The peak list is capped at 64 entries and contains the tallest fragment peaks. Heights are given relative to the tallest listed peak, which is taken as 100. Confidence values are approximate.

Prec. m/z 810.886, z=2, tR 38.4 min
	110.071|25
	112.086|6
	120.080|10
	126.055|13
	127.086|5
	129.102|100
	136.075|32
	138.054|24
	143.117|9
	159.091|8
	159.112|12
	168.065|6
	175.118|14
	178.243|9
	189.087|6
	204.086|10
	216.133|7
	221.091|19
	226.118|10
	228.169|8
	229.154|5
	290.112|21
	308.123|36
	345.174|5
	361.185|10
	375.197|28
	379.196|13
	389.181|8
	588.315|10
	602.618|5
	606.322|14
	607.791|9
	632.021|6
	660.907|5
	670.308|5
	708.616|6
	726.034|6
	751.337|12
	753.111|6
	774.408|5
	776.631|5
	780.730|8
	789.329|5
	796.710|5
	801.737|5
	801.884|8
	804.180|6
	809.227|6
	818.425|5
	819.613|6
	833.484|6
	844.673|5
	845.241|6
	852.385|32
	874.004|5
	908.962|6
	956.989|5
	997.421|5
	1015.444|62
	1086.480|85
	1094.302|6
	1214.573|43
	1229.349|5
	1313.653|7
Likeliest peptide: YGSVKAYTNFDAER 0.99
Mods: none; Monoisotopic mass: 1619.7580 Da; Cleavages seen: 9 of 13; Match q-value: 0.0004; Precursor neutral mass: 1619.757 Da
Identified fragments:
175.118  y1
375.197  y3
751.337  y6
852.385  y7
1015.444  y8
1086.480  y9
1214.573  y10
607.791  y10(2+)
1313.653  y11
221.091  b2
308.123  b3
606.322  b6
290.112  b3-H2O
389.181  b4-H2O
588.315  b6-H2O
801.884  p-H2O(2+)
228.169  internal-VK
112.086  R-NH3 immonium
120.080  F immonium
136.075  Y immonium

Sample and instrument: Taxonomy: Homo sapiens. Sample details: material: tumor tissue; clinical group: clear cell renal cell carcinoma; extract: HLA class II peptides (Tü39 and L243 immunoprecipitation). Digestion protocol: none (no protease). Mass spectrometer LTQ Orbitrap, fragmentation HCD.